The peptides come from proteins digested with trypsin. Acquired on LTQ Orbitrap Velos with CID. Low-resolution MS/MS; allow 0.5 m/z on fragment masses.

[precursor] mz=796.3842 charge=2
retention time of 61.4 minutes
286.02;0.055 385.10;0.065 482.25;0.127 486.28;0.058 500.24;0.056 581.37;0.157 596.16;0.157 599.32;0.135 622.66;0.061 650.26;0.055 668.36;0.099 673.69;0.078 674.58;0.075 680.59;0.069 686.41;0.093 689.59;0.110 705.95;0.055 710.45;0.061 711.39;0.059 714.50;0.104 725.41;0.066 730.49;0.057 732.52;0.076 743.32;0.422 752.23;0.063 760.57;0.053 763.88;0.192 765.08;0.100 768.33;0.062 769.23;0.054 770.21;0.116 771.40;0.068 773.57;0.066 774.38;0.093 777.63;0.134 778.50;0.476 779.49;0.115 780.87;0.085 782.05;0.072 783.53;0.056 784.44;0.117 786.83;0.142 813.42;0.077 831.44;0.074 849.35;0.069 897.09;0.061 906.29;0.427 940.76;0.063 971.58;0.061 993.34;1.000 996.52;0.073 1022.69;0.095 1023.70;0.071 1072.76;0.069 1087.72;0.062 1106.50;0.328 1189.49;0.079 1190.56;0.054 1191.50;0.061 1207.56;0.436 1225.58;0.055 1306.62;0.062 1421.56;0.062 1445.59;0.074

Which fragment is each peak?
b(3): 286.02
b(4): 385.10
y(4): 482.25
b(5): 486.28
b(6)-H2O: 581.37
y(5): 596.16
b(6): 599.32
b(7)-H2O: 668.36
b(7): 686.41
y(6): 743.32
b(8)-H2O: 831.44
b(8): 849.35
y(7): 906.29
y(8): 993.34
b(9): 996.52
y(9): 1106.50
y(10)-H2O: 1189.49
y(10): 1207.56
b(11): 1225.58
y(11): 1306.62
y(12): 1421.56
b(13): 1445.59

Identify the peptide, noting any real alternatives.
AVDVTLSYFNDGYK
Posterior probability: 99%

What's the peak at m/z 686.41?
Ion b(7) is the peak at m/z 686.41: the first 7 residues (AVDVTLS), charge 1+.

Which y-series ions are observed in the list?
y4, y5, y6, y7, y8, y9, y10, y11 and y12.

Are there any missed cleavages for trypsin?
The peptide contains none.

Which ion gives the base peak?
The ion y(8) accounts for m/z 993.34: the last 8 residues (SYFNDGYK), charge 1+.